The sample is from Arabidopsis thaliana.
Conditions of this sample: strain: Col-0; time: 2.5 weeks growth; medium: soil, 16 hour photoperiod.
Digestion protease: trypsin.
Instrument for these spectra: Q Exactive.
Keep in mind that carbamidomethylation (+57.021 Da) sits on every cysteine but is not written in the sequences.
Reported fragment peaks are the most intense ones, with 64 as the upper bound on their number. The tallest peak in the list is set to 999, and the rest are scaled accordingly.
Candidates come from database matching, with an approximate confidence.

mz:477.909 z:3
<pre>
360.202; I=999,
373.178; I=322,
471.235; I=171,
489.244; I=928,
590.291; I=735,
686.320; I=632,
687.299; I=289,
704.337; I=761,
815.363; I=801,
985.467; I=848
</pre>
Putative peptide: LDSIGLENTEANR
Confidence: highly likely
Alternatives: none in contention
Molecular formula: C58H98N18O24
Calculated monoisotopic mass: 1430.7001 Da
Intensity explained: 95%
Annotated peaks:
360.202	y3
471.235	y4-H2O
489.244	y4
590.291	y5
686.320	y6-H2O
687.299	y6-NH3
704.337	y6
815.363	y7-H2O
985.467	y9-H2O